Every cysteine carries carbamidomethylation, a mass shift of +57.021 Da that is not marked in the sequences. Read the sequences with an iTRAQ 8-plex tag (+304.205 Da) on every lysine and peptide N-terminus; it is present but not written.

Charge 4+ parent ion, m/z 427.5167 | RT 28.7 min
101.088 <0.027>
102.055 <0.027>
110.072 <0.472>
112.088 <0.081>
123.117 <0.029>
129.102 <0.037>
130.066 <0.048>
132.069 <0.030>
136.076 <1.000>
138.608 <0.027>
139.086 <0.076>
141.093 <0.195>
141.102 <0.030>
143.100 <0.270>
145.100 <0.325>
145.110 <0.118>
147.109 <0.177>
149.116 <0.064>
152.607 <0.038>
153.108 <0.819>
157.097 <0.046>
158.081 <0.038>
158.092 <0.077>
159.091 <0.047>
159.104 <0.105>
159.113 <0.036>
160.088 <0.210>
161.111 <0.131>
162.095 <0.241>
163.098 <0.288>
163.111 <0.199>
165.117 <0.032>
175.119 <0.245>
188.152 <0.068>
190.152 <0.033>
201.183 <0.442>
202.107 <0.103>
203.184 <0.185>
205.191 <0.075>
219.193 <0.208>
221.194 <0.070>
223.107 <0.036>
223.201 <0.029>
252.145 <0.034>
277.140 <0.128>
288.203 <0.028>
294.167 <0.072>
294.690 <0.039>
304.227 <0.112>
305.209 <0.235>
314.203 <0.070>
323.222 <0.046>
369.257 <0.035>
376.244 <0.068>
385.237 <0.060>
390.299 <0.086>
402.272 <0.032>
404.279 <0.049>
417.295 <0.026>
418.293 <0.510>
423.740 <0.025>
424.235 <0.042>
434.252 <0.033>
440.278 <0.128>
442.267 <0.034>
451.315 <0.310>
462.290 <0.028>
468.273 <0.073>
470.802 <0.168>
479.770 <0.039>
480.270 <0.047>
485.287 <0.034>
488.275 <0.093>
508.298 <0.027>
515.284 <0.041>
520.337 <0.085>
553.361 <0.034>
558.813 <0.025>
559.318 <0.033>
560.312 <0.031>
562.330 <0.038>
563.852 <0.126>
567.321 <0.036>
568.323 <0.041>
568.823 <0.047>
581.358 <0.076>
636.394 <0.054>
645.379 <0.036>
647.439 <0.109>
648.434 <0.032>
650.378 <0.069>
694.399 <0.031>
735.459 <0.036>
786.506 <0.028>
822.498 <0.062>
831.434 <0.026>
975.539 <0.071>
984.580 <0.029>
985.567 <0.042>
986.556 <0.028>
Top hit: LYSVHRPVK (confidence 0.99)
Modifications: only the fixed ones
Molecular formula: C65[13C]14H131N21[15N]2O18
Calculated monoisotopic mass: 1706.0453 Da
Mass error: -4.4 ppm
Matched intensity: 33%
Order not fixed by the main ion series: P7-V8
Labelled peaks: 110.072 imm H, 112.088 imm R-NH3, 136.076 imm Y, 305.209 whole tag, 314.203 y5(3+), 376.244 y7(3+), 390.299 a1, 402.272 y4(2+), 418.293 b1, 451.315 y1, 462.290 y5-NH3(2+), 470.802 y5(2+), 520.337 y6(2+), 553.361 a2, 563.852 y7(2+), 581.358 b2, 645.379 y8(2+), 647.439 y3, 650.378 b3-H2O, 786.506 y4-NH3

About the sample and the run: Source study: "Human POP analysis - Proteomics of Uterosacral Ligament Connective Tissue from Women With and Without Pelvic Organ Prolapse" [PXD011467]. In terms of species, the sample is from Homo sapiens. Recorded for this sample: material: uterosacral ligament connective tissue. Cleaved with trypsin. Instrument: Q Exactive.